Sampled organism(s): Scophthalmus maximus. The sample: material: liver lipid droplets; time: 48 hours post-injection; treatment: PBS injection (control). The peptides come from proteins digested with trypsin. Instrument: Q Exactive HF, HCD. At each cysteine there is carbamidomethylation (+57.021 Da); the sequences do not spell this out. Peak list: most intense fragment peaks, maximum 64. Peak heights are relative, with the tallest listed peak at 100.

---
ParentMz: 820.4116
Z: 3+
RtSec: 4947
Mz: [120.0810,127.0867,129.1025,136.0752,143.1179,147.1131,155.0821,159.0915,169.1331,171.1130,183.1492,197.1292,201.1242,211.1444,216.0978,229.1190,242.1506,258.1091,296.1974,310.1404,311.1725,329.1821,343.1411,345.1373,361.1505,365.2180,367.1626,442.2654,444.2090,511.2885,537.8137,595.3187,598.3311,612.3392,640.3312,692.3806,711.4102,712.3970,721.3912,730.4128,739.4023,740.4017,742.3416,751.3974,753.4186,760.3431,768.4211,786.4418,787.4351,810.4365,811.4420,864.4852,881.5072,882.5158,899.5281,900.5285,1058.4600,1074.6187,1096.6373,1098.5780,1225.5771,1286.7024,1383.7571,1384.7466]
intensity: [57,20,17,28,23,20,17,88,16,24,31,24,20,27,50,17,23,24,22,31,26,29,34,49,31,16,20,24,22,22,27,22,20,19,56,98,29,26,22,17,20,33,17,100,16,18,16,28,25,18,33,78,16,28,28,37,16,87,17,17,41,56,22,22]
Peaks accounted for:
- 147.1131: y1+
- 365.2180: y3+
- 751.3974: y7+
- 864.4852: y8+
- 1074.6187: y10+
- 537.8137: y10++
- 1286.7024: y12+
- 1383.7571: y13+
- 692.3806: y13++
- 361.1505: b3+
- 760.3431: b7+
- 129.1025: y1-H2O+
- 343.1411: b3-H2O+
- 1058.4600: b10-H2O+
- 310.1404: PPD internal
- 367.1626: GPPD internal
- 120.0810: imm F
- 159.0915: imm W
Possible sequences:
1) SSWWGGVQMGPPDPILGVTEAFK (confidence 0.90)
PTMs: none | Elemental formula: C114H167N27O32S | Calculated monoisotopic mass: 2458.1991 Da | Mass error: +5.6 ppm | Intensity explained: 41% | Backbone bonds with an ion: 9 of 22 | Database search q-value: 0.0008 | Precursor neutral mass: 2458.213 Da | Specificity: one end was not made by the enzyme | Stretches of unproven order: S1-W3, W4-V7, Q8-G10, P12-D13, P14-I15, G17-E20, A21-F22